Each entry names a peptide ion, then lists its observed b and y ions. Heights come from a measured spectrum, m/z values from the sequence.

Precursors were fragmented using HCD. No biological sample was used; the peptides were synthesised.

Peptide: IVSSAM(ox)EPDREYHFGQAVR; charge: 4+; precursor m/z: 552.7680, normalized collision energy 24
213.160	120	b2+
489.251	20	y8++
530.305	20	y5+
607.949	30	y15+++
631.823	10	y10++
636.960	60	y16+++
665.971	999	y17+++
677.373	20	y6+
698.994	120	y18+++
737.863	20	y12++

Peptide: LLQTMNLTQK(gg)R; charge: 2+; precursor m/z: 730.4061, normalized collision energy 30
175.119	120	y1+
227.175	240	b2+
355.234	160	b3+
417.257	120	y2+
456.282	120	b4+
545.315	180	y3+
617.322	110	y9++
646.363	639	y4+
673.864	90	y10++
701.365	40	b6+
759.447	280	y5+
814.449	40	b7+
873.490	769	y6+
1004.531	579	y7+
1105.578	999	y8+
1233.637	350	y9+

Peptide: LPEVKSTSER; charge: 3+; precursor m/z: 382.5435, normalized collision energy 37
175.119	410	y1+
211.144	30	b2+
304.162	70	y2+
354.188	120	y6++
391.194	300	y3+
403.722	30	y7++
468.243	20	y8++
492.241	300	y4+
516.770	20	y9++
579.273	999	y5+
707.368	509	y6+
806.437	310	y7+
935.479	130	y8+

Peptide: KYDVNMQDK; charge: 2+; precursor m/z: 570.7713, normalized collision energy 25
147.113	188	y1+
262.140	188	y2+
292.166	176	b2+
390.198	71	y3+
407.193	165	b3+
506.261	82	b4+
506.724	35	y8++
521.239	94	y4+
620.304	35	b5+
635.282	212	y5+
734.350	247	y6+
751.344	59	b6+
849.377	670	y7+
879.403	82	b7+
994.430	188	b8+
1012.440	999	y8+

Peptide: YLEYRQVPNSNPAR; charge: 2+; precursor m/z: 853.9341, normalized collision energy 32
175.119	30	y1+
277.155	10	b2+
343.209	10	y3+
651.339	90	y11++
725.362	10	b5+
755.379	60	y7+
854.448	999	y8+
952.489	20	b7+
982.506	20	y9+
1364.659	20	b11+
1532.749	20	b13+

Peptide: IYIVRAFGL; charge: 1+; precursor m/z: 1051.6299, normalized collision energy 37
189.123	20	y2+
277.155	999	b2+
336.192	20	y3+
390.239	300	b3+
489.307	50	b4+
563.330	50	y5+
645.408	180	b5+
662.398	40	y6+
716.445	30	b6+
775.482	30	y7+
863.514	30	b7+
920.535	20	b8+
938.546	609	y8+

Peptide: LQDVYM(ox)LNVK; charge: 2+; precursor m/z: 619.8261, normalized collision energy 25
147.113	60	y1+
242.150	739	b2+
246.181	40	y2+
357.177	340	b3+
360.224	80	y3+
392.207	30	y6++
456.245	100	b4+
473.308	80	y4+
563.284	170	y9++
619.309	20	b5+
620.344	290	y5+
766.344	10	b6+
783.407	420	y6+
882.475	160	y7+
997.502	999	y8+
1092.539	10	b9+
1125.561	30	y9+

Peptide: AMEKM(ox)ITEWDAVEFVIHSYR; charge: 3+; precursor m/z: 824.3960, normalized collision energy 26
338.182	250	y2+
425.214	500	y3+
461.251	250	y7++
525.772	250	y8++
562.273	749	y4+
610.825	250	y10++
626.273	500	b10++
661.791	500	b11++
675.357	999	y5+
720.342	250	b6+
774.426	500	y6+
775.847	250	b13++
876.423	250	y14++
921.494	999	y7+
932.965	250	y15++
950.432	500	b8+
1006.483	500	y16++
1050.537	999	y8+

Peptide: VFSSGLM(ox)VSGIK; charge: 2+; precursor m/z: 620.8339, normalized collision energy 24
147.113	40	y1+
247.144	400	b2+
317.218	30	y3+
334.176	90	b3+
404.250	40	y4+
454.250	20	y9++
478.230	10	b5+
497.766	110	y10++
503.319	30	y5+
571.300	130	y11++
591.314	10	b6+
650.354	70	y6+
763.438	60	y7+
820.460	160	y8+
837.417	10	b8+
907.492	210	y9+
994.524	999	y10+
1094.555	20	b11+
1141.592	70	y11+

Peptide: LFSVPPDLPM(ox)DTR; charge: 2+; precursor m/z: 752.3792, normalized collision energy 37
175.119	156	y1+
261.160	734	b2+
276.167	999	y2+
348.192	437	b3+
480.726	203	y8++
529.253	500	y9++
635.282	281	y5+
748.366	328	y6+
863.393	109	y7+
960.445	281	y8+
1057.498	578	y9+
1243.599	31	y11+

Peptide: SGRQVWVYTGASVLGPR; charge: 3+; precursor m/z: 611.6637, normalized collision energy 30
175.119	100	y1+
272.172	80	y2+
301.162	20	b3+
329.193	500	y3+
357.688	280	b6++
407.222	250	b7++
429.246	50	y9++
442.277	490	y4+
488.754	110	b8++
510.777	40	y10++
528.289	240	b5+
539.277	130	b9++
541.346	170	y5+
560.311	20	y11++
567.788	50	b10++
603.307	40	b11++
628.378	460	y6+
646.823	30	b12++
699.415	270	y7+
714.368	490	b6+
756.436	999	y8+
813.437	739	b7+
857.484	639	y9+
976.500	210	b8+
1020.547	320	y10+
1077.548	20	b9+
1119.616	40	y11+
1134.569	20	b10+

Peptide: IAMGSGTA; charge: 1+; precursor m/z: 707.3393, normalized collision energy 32
185.128	999	b2+
191.103	304	y2+
248.124	261	y3+
316.169	116	b3+
335.156	116	y4+
373.190	217	b4+
392.178	507	y5+
460.222	130	b5+
517.244	116	b6+
523.218	970	y6+
594.255	159	y7+
618.292	159	b7+

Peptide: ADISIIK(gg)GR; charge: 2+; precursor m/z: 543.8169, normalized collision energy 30
175.119	30	y1+
187.071	90	b2+
232.140	170	y2+
294.185	20	y4++
300.155	100	b3+
350.727	40	y5++
387.187	130	b4+
394.243	30	y6++
450.785	50	y7++
474.278	350	y3+
500.271	50	b5+
587.362	789	y4+
613.356	10	b6+
700.446	360	y5+
787.478	999	y6+
855.493	10	b7+
900.562	100	y7+
1015.589	10	y8+

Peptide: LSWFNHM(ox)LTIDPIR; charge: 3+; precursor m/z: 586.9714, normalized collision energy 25
175.119	20	y1+
201.123	200	b2+
250.645	10	y4++
385.256	380	y3+
387.203	20	b3+
466.708	20	b7++
500.283	160	y4+
523.250	40	b8++
556.300	80	y9++
573.774	80	b9++
613.367	190	y5+
686.856	440	y11++
687.829	50	b11++
714.414	180	y6+
779.895	999	y12++
823.411	859	y13++
827.499	50	y7+
932.408	20	b7+
974.534	30	y8+
1045.492	10	b8+
1146.540	30	b9+